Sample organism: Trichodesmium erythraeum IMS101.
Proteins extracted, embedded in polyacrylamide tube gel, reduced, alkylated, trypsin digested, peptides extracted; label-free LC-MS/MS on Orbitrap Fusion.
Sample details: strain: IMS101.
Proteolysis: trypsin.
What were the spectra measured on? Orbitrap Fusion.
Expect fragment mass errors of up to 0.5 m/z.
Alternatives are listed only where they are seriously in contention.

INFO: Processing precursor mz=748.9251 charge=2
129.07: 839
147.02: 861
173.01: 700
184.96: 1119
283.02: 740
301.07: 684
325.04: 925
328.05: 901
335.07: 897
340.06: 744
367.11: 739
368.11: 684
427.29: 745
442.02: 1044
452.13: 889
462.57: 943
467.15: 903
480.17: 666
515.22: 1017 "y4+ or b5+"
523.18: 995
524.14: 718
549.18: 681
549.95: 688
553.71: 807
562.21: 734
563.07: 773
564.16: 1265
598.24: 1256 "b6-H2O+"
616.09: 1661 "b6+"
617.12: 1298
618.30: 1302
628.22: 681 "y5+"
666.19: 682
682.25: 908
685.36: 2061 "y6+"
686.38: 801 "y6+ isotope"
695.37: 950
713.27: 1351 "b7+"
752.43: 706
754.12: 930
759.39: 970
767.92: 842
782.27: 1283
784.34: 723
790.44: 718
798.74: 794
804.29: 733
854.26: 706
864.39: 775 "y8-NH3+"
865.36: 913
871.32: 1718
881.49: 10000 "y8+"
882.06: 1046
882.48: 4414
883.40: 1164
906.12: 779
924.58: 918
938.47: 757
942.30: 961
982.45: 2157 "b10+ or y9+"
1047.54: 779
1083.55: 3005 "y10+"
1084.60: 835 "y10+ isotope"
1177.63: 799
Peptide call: IDGQTTPVGLQIVR [0.99]
Chemical formula: C65H113N19O21 | Calculated mass: 1495.8358 Da | Error: -0.1 ppm | Bonds covered: 5 of 13 | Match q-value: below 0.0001 | Protein's organism: Trichodesmium erythraeum | Measured neutral mass: 1495.836 Da | Order taken from the database: I1-Q4, L10-R14